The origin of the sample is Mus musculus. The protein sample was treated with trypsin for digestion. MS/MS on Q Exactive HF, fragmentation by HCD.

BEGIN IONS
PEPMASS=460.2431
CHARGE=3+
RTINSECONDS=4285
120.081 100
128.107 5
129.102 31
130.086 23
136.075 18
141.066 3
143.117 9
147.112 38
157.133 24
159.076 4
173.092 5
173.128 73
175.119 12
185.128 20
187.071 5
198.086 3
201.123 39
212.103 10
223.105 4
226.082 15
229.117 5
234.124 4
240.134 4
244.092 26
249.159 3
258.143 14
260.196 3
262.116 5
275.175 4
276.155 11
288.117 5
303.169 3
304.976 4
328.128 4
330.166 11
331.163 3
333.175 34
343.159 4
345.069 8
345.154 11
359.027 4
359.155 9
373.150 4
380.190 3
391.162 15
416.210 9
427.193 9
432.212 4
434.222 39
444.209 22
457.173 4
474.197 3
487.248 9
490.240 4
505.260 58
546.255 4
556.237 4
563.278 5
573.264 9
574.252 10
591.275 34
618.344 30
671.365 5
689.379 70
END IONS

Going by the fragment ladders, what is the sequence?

Precursor m/z 460.2431, charge 3+, neutral mass 1377.707 Da.

Series: y; read from: C-terminus; start: water plus a proton (19.018):
y1 147.112: +128.094 = K
y2 276.155: +129.043 = E
y3 333.175: +57.020 = G
y4 434.222: +101.047 = T
y5 505.260: +71.038 = A
y6 618.344: +113.084 = L/I
y7 689.379: +71.035 = A
Subtract the last y ion from the whole peptide (MH+): 689.34 = residues left unassigned

Here is the b series, read from the N-terminus and starting from a proton (1.007):
b2 201.123: +200.116 = a gap that fits L/I + S, or T + V (order open)
b3 330.166: +129.043 = E
b4 444.209: +114.043 = N
b5 591.275: +147.066 = F

Joining the ladders at b 591.275 and y 689.379: 99.07 = V

These singly charged ions give only part of the sequence: [200.116]ENFVALATGEK. L is written for L/I.

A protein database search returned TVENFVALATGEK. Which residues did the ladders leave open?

200.116 Da is TV, whose residues add up to 200.116.
The peptide's calculated mass is 1377.714 Da.

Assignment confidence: 0.99
Assigned peaks: 120.081 F immonium, 129.102 y1-H2O, 130.086 y1-NH3, 141.066 int(TG-H2O), 147.112 y1, 157.133 int(AL-CO), 159.076 int(TG), 173.092 int(AT), 173.128 a2, 185.128 int(AL), 187.071 int(GE), 201.123 b2, 226.082 int(EN-H2O), 229.117 int(VE), 234.124 int(NF-CO), 244.092 int(EN), 258.143 y2-H2O, 262.116 int(NF), 276.155 y2, 288.117 int(TGE), 330.166 b3, 333.175 y3, 343.159 int(VEN), 359.155 int(ATGE), 373.150 int(ENF-H2O), 391.162 int(ENF), 416.210 y4-H2O, 434.222 y4, 444.209 b4, 487.248 y5-H2O, 505.260 y5, 563.278 a5, 573.264 b5-H2O, 574.252 b5-NH3, 591.275 b5, 618.344 y6, 671.365 y7-H2O, 689.379 y7